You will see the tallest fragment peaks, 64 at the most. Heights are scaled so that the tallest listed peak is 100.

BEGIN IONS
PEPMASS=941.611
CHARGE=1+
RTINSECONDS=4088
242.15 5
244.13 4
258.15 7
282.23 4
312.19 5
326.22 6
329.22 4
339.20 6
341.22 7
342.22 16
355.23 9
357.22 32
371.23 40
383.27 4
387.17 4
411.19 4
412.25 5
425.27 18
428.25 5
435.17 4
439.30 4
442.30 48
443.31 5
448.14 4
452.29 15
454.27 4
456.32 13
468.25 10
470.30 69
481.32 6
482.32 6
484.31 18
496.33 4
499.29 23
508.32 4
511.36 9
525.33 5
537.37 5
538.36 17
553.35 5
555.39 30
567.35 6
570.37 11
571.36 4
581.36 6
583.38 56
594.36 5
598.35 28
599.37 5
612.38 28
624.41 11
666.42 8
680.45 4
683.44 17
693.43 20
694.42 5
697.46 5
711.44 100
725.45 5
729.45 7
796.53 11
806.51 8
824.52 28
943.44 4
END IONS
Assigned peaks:
443.31	y4
571.36	y6
258.15	b3
371.23	b4
428.25	b5
499.29	b6
612.38	b7
711.44	b8
824.52	b9
594.36	b7-H2O
693.43	b8-H2O
806.51	b9-H2O
683.44	a8
796.53	a9
242.15	int LGA
341.22	int GALV
355.23	int LGAL
Ranked matches:
  GLSLGALVIV, 99%
PTMs: none
Elemental formula: C44H80N10O12
Matched intensity: 37%
Backbone bonds with an ion: 7 of 9
Taxon: Homo sapiens
Stretches of unproven order: G1-S3

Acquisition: The sample comes from Homo sapiens. Sample conditions: material: pancreatic islets; clinical group: non-diabetic donor; treatment: none (untreated); extract: HLA class I-bound peptides (W6/32 immunoprecipitation). Digestion: none; peptides measured without protease treatment. Instrument for these spectra: timsTOF SCP.